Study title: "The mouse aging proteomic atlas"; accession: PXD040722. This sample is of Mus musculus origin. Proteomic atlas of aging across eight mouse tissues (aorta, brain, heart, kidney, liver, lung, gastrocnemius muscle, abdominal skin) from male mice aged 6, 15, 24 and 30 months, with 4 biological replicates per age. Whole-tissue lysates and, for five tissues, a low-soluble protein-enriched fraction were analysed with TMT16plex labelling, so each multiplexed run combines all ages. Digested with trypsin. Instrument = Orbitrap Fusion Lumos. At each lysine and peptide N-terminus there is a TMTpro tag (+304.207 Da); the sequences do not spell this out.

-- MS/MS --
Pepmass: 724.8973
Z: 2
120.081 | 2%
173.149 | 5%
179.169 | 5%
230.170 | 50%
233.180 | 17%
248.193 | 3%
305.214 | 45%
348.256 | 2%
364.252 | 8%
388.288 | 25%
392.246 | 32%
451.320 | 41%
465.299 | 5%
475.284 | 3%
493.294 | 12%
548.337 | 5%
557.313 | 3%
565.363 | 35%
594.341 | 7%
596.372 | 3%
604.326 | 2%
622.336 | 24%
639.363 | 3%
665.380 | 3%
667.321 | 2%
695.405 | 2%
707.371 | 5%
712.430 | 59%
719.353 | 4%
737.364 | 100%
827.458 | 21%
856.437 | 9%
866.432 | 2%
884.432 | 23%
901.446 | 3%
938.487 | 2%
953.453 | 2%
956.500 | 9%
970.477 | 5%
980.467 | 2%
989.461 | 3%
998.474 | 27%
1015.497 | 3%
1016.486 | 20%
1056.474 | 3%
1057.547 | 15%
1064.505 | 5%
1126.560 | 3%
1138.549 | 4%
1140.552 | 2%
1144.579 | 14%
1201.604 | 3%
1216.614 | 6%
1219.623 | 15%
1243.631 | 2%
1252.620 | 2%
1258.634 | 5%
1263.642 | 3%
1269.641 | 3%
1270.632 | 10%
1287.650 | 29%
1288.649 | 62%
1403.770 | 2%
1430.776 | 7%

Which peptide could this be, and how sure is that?
STEDFNK (high)

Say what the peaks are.
imm F: 120.081
cleaved tag: 305.214
a1: 364.252
b1: 392.246
y1: 451.320
a2: 465.299
b2-H2O: 475.284
b2: 493.294
y2-NH3: 548.337
y2: 565.363
a3: 594.341
b3-H2O: 604.326
b3: 622.336
y3-NH3: 695.405
y3: 712.430
b4-H2O: 719.353
b4: 737.364
y4: 827.458
a5: 856.437
b5: 884.432
y5-H2O: 938.487
y5: 956.500
a6: 970.477
b6-H2O: 980.467
b6: 998.474
y6: 1057.547

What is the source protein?
Fibrillin-1 (Fbn1, Q61554), residues 381 to 387.